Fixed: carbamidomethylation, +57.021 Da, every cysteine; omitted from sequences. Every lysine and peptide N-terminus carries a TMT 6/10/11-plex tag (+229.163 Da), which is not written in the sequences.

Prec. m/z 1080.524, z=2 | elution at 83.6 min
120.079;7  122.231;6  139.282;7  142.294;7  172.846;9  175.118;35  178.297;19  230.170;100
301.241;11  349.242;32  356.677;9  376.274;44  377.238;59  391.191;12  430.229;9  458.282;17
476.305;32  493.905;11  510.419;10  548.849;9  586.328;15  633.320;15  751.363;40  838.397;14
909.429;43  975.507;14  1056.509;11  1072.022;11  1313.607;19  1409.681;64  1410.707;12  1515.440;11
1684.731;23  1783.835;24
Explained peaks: [(120.079, "immonium F"), (175.118, "y1"), (230.170, "cleaved tag"), (349.242, "a1"), (377.238, "b1"), (391.191, "y3"), (476.305, "b2"), (633.320, "y5"), (751.363, "b4"), (838.397, "b5"), (909.429, "b6"), (975.507, "y8"), (1056.509, "b7"), (1072.022, "prec-NH3 2+"), (1313.607, "b9"), (1409.681, "y12"), (1684.731, "y14"), (1783.835, "y15")]
Proposed sequence: FVCDSAFEQITLESER - near certain
Modifications: only the fixed ones; Elemental formula: C91[13C]4H147N22[15N]O32S; Theoretical neutral mass: 2159.0408 Da; Intensity explained: 73%; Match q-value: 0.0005; Order taken from the database: C3-D4, I10-T11, L12-E13, S14-E15

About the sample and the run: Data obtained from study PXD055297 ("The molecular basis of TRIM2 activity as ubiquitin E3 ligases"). Organisms in this study: Homo sapiens and Mus musculus. The sample: method: TMT isobaric labelling, high pH reversed-phase fractionation, nanoLC-MS/MS DDA; fraction: fraction 10. Digestion protease: trypsin. Fragmentation was done with HCD.